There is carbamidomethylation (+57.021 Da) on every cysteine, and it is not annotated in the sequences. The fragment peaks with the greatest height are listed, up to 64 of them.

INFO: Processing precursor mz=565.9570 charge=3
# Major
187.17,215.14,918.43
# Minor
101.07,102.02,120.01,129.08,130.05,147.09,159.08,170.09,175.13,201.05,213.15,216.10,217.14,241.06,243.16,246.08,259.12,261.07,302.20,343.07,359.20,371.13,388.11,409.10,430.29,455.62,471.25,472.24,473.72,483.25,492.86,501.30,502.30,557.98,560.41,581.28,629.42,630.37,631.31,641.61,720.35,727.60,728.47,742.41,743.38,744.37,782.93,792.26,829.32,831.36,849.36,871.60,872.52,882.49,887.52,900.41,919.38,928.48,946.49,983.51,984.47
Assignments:
147.09,y1
261.07,y2
471.25,y4
849.36,y7
727.60,y13++
243.16,b2
492.86,b9++
581.28,y5-H2O
215.14,a2
472.24,y4 isotope
Top hit: LETADETSHLQPLNK (confidence 0.99)
Mods: none | Theoretical neutral mass: 1694.8475 Da | Mass error: +1.0 ppm | Bond coverage: 6 of 14 | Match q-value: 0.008 | Source protein: Zinc finger ZZ-type and EF-hand domain-containing protein 1 (ZZEF1, O43149) | Species: Homo sapiens | Precursor neutral mass: 1694.849 Da | Order not shown by the fragments: L1-E2, T3-S8, L10-Q11, P12-L13

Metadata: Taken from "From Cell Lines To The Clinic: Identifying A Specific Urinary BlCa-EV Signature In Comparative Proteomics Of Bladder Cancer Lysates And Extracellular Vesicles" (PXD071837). Species: Homo sapiens. Digest: trypsin. Acquired on Orbitrap Eclipse with HCD. Fragment tolerance: 0.5 m/z.